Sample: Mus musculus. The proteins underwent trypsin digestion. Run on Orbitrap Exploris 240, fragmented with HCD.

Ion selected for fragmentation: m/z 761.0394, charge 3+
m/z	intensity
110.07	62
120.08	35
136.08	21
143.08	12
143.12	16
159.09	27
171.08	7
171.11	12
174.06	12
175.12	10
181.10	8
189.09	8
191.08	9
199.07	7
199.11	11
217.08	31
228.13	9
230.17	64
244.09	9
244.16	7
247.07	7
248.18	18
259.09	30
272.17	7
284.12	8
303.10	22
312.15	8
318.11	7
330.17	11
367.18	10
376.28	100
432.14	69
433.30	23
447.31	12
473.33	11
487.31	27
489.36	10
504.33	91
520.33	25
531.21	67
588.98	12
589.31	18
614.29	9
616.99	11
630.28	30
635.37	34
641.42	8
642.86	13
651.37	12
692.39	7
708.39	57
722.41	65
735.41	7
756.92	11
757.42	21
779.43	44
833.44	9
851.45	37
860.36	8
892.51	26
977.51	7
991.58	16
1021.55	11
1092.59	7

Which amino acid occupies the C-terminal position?
K, that is, lysine.

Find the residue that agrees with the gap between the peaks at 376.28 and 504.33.
The residue mass of glutamine (Q) is 128.06, which matches the gap of 128.05.

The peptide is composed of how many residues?
The peptide has 19 residues.

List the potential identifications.
#1 TDLPTWSAAMDAGLESMQK(tmt) - 0.99

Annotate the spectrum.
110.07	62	?
120.08	35	?
136.08	21	?
143.08	12	?
143.12	16	?
159.09	27	immonium W
171.08	7	?
171.11	12	?
174.06	12	?
175.12	10	?
181.10	8	?
189.09	8	a(2)
191.08	9	?
199.07	7	b(2)-H2O
199.11	11	?
217.08	31	b(2)
228.13	9	?
230.17	64	intact tag
244.09	9	int. DAG
244.16	7	y(2)-NH3 2+
247.07	7	?
248.18	18	?
259.09	30	?
272.17	7	?
284.12	8	?
303.10	22	?
312.15	8	b(3)-H2O
318.11	7	int. AMD
330.17	11	b(3)
367.18	10	?
376.28	100	y(1)
432.14	69	?
433.30	23	?
447.31	12	?
473.33	11	?
487.31	27	y(2)-NH3
489.36	10	?
504.33	91	y(2)
520.33	25	?
531.21	67	?
588.98	12	?
589.31	18	?
614.29	9	int. PTWSAA
616.99	11	?
630.28	30	?
635.37	34	y(3)
641.42	8	?
642.86	13	?
651.37	12	?
692.39	7	?
708.39	57	?
722.41	65	y(4)
735.41	7	?
756.92	11	?
757.42	21	?
779.43	44	?
833.44	9	y(5)-H2O
851.45	37	y(5)
860.36	8	?
892.51	26	?
977.51	7	?
991.58	16	?
1021.55	11	y(7)
1092.59	7	y(8)

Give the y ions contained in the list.
y1, y2, y3, y4, y5, y7 and y8.

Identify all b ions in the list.
b2 and b3.